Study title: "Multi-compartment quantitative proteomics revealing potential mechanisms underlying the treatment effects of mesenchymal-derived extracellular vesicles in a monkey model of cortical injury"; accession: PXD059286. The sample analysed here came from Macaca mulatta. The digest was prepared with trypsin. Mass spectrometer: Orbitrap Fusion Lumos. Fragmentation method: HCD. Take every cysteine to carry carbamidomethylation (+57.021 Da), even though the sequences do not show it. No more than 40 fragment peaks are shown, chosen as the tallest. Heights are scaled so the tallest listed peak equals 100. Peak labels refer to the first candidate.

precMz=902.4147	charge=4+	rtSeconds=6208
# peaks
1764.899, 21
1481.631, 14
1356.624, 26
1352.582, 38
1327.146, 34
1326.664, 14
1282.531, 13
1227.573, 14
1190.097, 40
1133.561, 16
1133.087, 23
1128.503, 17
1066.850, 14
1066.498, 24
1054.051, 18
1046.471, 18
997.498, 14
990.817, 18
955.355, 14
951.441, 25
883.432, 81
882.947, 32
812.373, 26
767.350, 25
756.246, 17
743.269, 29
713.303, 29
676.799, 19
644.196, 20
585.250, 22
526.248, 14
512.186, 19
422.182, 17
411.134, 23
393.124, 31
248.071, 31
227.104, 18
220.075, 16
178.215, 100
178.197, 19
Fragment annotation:
| m/z | ion |
|---|---|
| 1764.899 | y14 |
| 882.947 | y14++ |
| 1190.097 | y20++ |
| 1326.664 | y22++ |
| 248.071 | b2 |
| 411.134 | b3 |
| 512.186 | b4 |
| 756.246 | b6 |
| 955.355 | b8 |
| 393.124 | b3-H2O |
| 220.075 | a2 |
Candidates, best first:
1. CSYTEDAQCIDGTIEVPKCFKEHSSLAFWK: 0.60
Further peaks fit a co-eluting peptide: GNDDHWIIDTDYDTYAVQYSCR, 3+, precursor 903.05. Ions: y3 422.182, y4 585.250, y5 713.303, y6 812.373, b8 951.441, y8 1046.471, b11 1282.531